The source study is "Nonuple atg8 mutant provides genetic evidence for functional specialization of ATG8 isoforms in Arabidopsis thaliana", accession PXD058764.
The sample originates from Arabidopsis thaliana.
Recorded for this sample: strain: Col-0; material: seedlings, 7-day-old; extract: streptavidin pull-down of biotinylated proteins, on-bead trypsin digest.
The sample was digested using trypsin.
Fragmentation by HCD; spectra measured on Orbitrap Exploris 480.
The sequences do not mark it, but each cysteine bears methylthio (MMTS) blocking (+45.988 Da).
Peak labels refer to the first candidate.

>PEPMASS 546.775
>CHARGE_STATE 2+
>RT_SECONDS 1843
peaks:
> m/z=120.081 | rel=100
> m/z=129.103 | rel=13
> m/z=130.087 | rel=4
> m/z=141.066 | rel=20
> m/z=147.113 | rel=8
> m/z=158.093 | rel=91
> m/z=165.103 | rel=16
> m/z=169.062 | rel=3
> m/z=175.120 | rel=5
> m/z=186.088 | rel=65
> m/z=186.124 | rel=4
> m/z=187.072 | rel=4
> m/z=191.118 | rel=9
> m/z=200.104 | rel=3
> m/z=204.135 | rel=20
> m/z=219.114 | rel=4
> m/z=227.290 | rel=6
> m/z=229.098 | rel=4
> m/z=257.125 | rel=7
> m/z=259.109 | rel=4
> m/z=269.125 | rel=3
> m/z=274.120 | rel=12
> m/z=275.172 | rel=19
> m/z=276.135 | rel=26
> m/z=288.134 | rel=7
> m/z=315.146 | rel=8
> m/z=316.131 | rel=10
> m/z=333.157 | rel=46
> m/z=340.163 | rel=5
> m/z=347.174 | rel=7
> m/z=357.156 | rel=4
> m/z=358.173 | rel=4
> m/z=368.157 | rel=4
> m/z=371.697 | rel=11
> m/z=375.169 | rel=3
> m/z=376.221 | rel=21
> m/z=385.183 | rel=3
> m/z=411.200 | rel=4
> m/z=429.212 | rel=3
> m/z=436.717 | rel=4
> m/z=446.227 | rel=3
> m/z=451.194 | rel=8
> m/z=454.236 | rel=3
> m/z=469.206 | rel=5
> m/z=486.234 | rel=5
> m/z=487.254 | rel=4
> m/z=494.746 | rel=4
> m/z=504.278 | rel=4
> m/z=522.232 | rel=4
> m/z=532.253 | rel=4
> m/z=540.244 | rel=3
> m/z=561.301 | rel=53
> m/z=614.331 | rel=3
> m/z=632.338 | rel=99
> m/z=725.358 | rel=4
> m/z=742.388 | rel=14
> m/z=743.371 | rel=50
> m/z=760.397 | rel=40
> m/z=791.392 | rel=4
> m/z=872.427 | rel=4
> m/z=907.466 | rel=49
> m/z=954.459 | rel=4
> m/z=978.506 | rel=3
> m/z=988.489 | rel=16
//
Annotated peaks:
y1 147.113
y2 204.135
y3 275.172
y4 376.221
y5 504.278
y6 561.301
y7 632.338
y8 760.397
y9 907.466
y9^2 454.236
y10 978.506
b2 186.088
b3 333.157
b5 532.253
y1-H2O 129.103
y1-NH3 130.087
y2-H2O 186.124
y5-NH3 487.254
y7-H2O 614.331
y8-H2O 742.388
y8-NH3 743.371
y8-H2O^2 371.697
b2-NH3 169.062
b3-H2O 315.146
b3-NH3 316.131
a2 158.093
int. AF-CO 191.118
int. QA 200.104
int. AF 219.114
int. QAG 257.125
int. FQ 276.135
int. AFQ 347.174
int. AGQT 358.173
int. QAGQ 385.183
imm F 120.081
Candidate sequences:
1) NAFQAGQTAGK [confident]
Theoretical neutral mass: 1091.5360 Da
Explained intensity: 83%
Bonds covered: 10 of 10
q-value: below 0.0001
Order taken from the database: none